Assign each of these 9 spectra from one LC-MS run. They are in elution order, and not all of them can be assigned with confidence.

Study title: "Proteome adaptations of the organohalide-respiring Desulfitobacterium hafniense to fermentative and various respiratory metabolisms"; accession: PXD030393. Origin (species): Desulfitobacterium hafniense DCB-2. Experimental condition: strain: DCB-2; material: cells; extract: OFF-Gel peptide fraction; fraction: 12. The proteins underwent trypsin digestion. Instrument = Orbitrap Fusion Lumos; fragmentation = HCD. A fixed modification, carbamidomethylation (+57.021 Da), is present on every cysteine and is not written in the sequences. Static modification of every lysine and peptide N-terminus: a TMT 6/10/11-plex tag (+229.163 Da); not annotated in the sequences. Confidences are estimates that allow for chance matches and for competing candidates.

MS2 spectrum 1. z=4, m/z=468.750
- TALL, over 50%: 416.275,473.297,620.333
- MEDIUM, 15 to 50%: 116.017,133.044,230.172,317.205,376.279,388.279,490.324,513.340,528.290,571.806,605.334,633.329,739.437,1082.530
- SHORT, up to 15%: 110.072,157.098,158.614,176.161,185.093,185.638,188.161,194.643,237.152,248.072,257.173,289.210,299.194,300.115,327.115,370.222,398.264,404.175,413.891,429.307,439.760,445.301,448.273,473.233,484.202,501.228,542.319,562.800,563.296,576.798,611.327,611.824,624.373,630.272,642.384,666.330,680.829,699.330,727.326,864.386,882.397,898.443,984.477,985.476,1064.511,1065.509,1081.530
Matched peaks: 110.072: imm H; 133.044: imm C(cam); 157.098: internal VG; 185.093: internal PS; 230.172: whole tag; 248.072: internal SC; 257.173: y2^2+; 289.210: a1; 317.205: b1; 370.222: y4^2+; 376.279: y1; 388.279: a2; 398.264: b2-H2O; 404.175: internal SCR; 413.891: y8^3+; 416.275: b2; 439.760: y5-NH3^2+; 445.301: a3; 448.273: y5^2+; 473.297: b3; 501.228: internal PSCR; 513.340: y2; 528.290: y6^2+; 562.800: y7-H2O^2+; 563.296: y7-NH3^2+; 571.806: y7^2+; 605.334: a4; 611.327: y8-H2O^2+; 611.824: y8-NH3^2+; 620.333: y8^2+; 624.373: y3-H2O; 633.329: b4; 642.384: y3; 727.326: internal PSCRPE; 739.437: y4
Proposed peptide: SVGCPSCRPEHK
How sure: almost certain, 99%
Protein's organism: Desulfitobacterium hafniense

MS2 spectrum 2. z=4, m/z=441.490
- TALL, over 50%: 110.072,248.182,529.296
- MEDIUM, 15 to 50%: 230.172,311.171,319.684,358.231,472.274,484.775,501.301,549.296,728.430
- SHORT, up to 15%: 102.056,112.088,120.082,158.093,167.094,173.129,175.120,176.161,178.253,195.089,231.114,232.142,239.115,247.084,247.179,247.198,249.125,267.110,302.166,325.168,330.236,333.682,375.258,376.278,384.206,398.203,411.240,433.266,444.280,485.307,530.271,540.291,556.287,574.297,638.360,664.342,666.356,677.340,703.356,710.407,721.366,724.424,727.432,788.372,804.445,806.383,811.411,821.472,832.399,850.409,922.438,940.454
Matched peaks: no assignments
Proposed peptide: none found

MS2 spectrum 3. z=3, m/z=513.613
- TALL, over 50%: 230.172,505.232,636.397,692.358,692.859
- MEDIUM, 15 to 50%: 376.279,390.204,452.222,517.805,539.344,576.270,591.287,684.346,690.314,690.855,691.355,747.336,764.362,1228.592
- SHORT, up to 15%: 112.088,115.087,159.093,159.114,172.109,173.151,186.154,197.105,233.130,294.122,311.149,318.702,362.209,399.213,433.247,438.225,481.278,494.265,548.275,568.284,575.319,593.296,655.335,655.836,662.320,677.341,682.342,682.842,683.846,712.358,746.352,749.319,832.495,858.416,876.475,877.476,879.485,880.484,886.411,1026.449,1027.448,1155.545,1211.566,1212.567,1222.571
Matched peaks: 112.088: imm R-NH3; 230.172: whole tag; 318.702: y3^2+; 362.209: a1; 376.279: y1; 390.204: b1; 399.213: internal ANGR; 452.222: b6^2+; 505.232: b2; 517.805: y7^2+; 539.344: y2; 548.275: a3; 575.319: y8^2+; 576.270: b3; 636.397: y3; 662.320: a4; 690.314: b4; 747.336: b5; 832.495: y5-NH3; 886.411: b6-NH3
Proposed peptide: CDANGRPYK
How sure: almost certain, 99%
Protein's organism: Desulfitobacterium hafniense

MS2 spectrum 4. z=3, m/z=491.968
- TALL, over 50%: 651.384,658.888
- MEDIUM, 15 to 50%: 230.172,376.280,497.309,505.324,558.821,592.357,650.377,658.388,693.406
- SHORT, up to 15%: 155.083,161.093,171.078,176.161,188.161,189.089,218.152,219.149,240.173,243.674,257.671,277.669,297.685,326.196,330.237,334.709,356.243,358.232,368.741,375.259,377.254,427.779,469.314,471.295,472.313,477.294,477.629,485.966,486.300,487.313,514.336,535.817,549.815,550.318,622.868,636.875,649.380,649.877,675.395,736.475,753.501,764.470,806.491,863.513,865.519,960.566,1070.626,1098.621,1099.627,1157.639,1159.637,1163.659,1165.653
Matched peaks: 155.083: internal PG; 161.093: internal TS-CO; 171.078: internal TS-H2O; 189.089: internal TS; 230.172: whole tag; 257.671: b2^2+; 297.685: b3-NH3^2+; 326.196: b4-NH3^2+; 330.237: a1; 334.709: b4^2+; 358.232: b1; 376.280: y1; 485.966: parent-H2O^3+; 487.313: y2-H2O; 497.309: b2-NH3; 505.324: y2; 514.336: b2; 549.815: b8^2+; 550.318: b8^2+ isotope; 592.357: y3; 651.384: b4-NH3; 675.395: y4-H2O; 693.406: y4; 764.470: b5-NH3; 806.491: y5; 863.513: y6; 865.519: b6-NH3; 960.566: y7; 1070.626: a8; 1098.621: b8; 1099.627: b8 isotope
Proposed peptide: QRPGITSEK
How sure: almost certain, 99%
Protein's organism: Desulfitobacterium hafniense

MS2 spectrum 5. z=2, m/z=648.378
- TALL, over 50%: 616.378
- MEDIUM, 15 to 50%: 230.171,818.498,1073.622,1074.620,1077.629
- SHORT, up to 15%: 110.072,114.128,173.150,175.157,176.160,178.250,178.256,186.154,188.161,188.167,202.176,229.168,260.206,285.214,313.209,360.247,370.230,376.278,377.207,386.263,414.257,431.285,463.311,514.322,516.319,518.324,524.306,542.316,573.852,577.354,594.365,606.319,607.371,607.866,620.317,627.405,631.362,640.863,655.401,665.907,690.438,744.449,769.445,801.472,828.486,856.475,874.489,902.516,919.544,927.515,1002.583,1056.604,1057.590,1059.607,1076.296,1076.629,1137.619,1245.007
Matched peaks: 230.171: whole tag; 376.278: y1; 377.207: b1; 414.257: b2-CH4SO; 463.311: y2; 542.316: b3-CH4SO; 577.354: y3; 606.319: b3; 616.378: parent-CH4SO^2+; 655.401: b4-CH4SO; 690.438: y4; 769.445: b5-CH4SO; 801.472: y5-NH3; 818.498: y5; 856.475: b6-CH4SO; 902.516: y6-NH3; 919.544: y6
Proposed peptide: M(+15.99)TQLNSK
How sure: almost certain, 99%
Protein's organism: Desulfitobacterium hafniense

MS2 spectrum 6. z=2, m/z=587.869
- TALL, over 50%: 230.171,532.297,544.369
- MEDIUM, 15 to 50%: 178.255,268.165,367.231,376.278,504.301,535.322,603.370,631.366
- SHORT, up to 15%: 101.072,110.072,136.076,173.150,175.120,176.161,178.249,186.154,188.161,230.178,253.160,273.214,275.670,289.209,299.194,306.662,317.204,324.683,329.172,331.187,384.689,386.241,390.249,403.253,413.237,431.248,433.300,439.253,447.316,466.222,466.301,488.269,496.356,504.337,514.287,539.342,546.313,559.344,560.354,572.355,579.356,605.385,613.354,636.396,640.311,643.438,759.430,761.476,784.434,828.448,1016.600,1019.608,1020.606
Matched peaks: 230.171: whole tag; 289.209: a1; 317.204: b1; 376.278: y1; 403.253: a2; 413.237: b2-H2O; 431.248: b2; 447.316: y2; 504.301: a3; 514.287: b3-H2O; 532.297: b3; 544.369: y3; 579.356: parent-NH3^2+; 603.370: a4; 613.354: b4-H2O; 631.366: b4; 643.438: y4
Proposed peptide: SNTVPAK
How sure: almost certain, 99%
Protein's organism: Bos taurus

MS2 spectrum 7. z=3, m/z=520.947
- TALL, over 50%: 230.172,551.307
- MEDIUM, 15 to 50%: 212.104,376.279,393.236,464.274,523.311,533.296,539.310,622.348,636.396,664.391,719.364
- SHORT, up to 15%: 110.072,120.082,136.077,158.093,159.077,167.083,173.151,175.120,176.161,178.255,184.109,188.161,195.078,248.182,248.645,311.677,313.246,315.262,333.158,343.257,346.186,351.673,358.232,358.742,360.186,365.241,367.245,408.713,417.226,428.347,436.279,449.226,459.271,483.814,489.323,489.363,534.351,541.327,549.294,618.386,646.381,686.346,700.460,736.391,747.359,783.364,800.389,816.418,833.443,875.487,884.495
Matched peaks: 136.077: imm Y; 159.077: internal AS; 184.109: internal PN-CO; 212.104: internal PN; 230.172: whole tag; 365.241: a1; 376.279: y1; 393.236: b1; 417.226: y5-CH4SO^2+; 436.279: a2; 449.226: y5^2+; 464.274: b2; 523.311: a3; 533.296: b3-H2O; 539.310: y2; 551.307: b3; 622.348: y3-CH4SO; 636.396: a4; 646.381: b4-H2O; 664.391: b4; 686.346: y3; 736.391: y4-CH4SO; 783.364: y4-NH3; 800.389: y4; 833.443: y5-CH4SO; 875.487: b6
Proposed peptide: YASLPNM(+15.99)M(+31.99)K
How sure: highly likely, 90%
Protein's organism: Desulfitobacterium hafniense

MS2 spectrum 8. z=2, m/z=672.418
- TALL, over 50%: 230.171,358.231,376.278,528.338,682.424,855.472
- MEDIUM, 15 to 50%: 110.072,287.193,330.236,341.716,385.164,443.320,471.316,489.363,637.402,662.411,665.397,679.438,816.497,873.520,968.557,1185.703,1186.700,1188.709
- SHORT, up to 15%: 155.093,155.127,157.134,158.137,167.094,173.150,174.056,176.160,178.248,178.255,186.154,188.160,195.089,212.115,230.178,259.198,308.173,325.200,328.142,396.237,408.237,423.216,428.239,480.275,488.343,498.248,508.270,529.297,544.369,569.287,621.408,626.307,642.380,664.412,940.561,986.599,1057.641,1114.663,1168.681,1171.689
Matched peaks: 110.072: imm H; 167.094: internal GH-CO; 195.089: internal GH; 230.171: whole tag; 259.198: a1; 287.193: b1; 308.173: internal LGH; 328.142: internal HW(+3.99); 330.236: a2; 358.231: b2; 376.278: y1; 385.164: internal GHW(+3.99); 428.239: b6^2+; 443.320: a3; 471.316: b3; 489.363: y2; 498.248: internal LGHW(+3.99); 528.338: b4; 637.402: a5; 662.411: y3-NH3; 665.397: b5; 679.438: y3; 816.497: y4; 855.472: b6; 873.520: y5; 940.561: a7; 968.557: b7; 986.599: y6; 1057.641: y7
Proposed peptide: GALGHW(+3.99)IK
How sure: highly likely, 85%
Could also be: GALGHW(+3.99)LK - less likely, 5%
I/L variants: identical fragment masses.

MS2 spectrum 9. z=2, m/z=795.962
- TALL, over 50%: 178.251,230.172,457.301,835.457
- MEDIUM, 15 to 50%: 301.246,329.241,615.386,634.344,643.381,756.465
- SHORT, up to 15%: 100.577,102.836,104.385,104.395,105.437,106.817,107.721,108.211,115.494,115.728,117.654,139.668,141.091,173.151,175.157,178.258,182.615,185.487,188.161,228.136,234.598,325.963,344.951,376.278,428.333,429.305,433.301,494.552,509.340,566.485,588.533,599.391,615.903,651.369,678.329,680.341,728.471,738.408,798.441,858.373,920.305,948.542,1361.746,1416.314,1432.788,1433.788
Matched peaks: 230.172: whole tag; 301.246: a1; 329.241: b1; 376.278: y1; 429.305: a2; 433.301: y2; 457.301: b2; 615.386: a3; 634.344: y3-NH3; 643.381: b3; 651.369: y3; 728.471: a4; 738.408: y4; 756.465: b4; 835.457: y5; 948.542: y6
Proposed peptide: VQWIPSW(+31.99)GK
How sure: highly likely, 90%
Protein's organism: Desulfitobacterium hafniense